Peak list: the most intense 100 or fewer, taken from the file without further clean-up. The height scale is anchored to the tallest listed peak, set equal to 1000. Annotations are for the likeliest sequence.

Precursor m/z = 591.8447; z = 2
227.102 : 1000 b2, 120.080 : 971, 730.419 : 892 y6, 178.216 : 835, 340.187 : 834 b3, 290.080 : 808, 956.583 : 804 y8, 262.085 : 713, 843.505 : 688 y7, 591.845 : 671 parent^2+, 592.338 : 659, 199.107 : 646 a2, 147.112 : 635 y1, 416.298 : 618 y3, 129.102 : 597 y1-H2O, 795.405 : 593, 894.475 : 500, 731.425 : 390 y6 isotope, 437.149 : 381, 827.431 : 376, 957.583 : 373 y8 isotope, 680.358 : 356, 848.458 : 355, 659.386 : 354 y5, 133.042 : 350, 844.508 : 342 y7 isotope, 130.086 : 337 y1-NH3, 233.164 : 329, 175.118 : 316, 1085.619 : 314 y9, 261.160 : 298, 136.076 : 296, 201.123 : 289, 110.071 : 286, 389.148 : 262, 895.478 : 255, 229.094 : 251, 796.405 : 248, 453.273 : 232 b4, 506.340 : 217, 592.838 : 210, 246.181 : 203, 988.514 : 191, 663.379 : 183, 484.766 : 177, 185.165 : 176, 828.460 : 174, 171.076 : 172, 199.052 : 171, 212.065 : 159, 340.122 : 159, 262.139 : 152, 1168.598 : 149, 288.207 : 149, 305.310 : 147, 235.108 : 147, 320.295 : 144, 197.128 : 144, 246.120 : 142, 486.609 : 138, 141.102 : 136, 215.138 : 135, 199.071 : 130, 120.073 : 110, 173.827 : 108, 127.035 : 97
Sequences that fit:
1) PELLAQDIRK 0.99
PTMs: none
Elemental formula: C52H91N15O16
Theoretical neutral mass: 1181.6768 Da
Intensity explained: 41%
Backbone bonds with an ion: 7 of 9
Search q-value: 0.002
Protein: Epoxide hydrolase 1 (EPHX1, P07099)
Residues: 438-447
Protein's organism: Homo sapiens
Residues the ladder does not order: Q6-D7, I8-R9

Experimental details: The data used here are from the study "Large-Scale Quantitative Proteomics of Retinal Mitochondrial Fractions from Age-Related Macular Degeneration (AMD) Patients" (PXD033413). The analysed material came from Homo sapiens. Sample conditions: material: retinal pigment epithelium, organelle-enriched fraction; clinical group: no AMD (Minnesota Grading System stage 1). For digestion, trypsin was used. Source instrument: Orbitrap Fusion Lumos.